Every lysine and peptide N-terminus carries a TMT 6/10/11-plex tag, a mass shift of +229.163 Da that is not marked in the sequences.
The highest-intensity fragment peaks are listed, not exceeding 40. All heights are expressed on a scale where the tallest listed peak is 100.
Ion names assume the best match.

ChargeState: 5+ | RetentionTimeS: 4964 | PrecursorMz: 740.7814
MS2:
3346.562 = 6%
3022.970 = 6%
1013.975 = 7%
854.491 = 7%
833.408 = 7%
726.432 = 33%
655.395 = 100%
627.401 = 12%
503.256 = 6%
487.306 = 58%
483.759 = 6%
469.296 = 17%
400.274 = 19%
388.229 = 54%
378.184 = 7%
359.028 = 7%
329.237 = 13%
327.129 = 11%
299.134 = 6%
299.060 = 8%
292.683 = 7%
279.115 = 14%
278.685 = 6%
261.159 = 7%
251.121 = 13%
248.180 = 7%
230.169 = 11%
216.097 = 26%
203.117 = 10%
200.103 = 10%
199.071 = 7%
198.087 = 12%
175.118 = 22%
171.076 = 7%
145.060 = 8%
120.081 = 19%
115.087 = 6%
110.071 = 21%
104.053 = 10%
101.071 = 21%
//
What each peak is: Imm-Q 101.071; Imm-M 104.053; Imm-H 110.071; Imm-F 120.081; internal SG 145.060; y1 175.118; internal QS-H2O 198.087; internal AQ 200.103; internal QS 216.097; whole tag 230.169; internal FM-CO 251.121; internal IF 261.159; internal FM 279.115; b1 329.237; internal FMV 378.184; y4 388.229; b2 400.274; b3-H2O 469.296; b3 487.306; y5 503.256; a5 627.401; b5 655.395; b6 726.432; y9 833.408; b7 854.491; y20++ 1013.975
Suggested sequence: VASPAAQSGAIFMVIENHGASDDRLVSAATDAAAR via the M+1 peak
Probability: 0.90
Modified residues: only the fixed ones | Calculated monoisotopic mass: 3697.8685 Da | Intensity explained: 84% | Source protein: Copper chaperone PCu(A)C (D1114_16400, A0AAX1UHT2) | Measured neutral mass: 3698.871 Da (M+1 peak) | Residues the ladder does not order: P4-A5, S8-I15, E16-V26, S27-T30

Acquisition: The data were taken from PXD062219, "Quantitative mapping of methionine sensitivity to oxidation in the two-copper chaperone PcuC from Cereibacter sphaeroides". Sample source (organism): Cereibacter sphaeroides. Experimental condition: material: purified recombinant protein (PcuC). Proteins were proteolysed with trypsin. Instrument of acquisition: Q Exactive.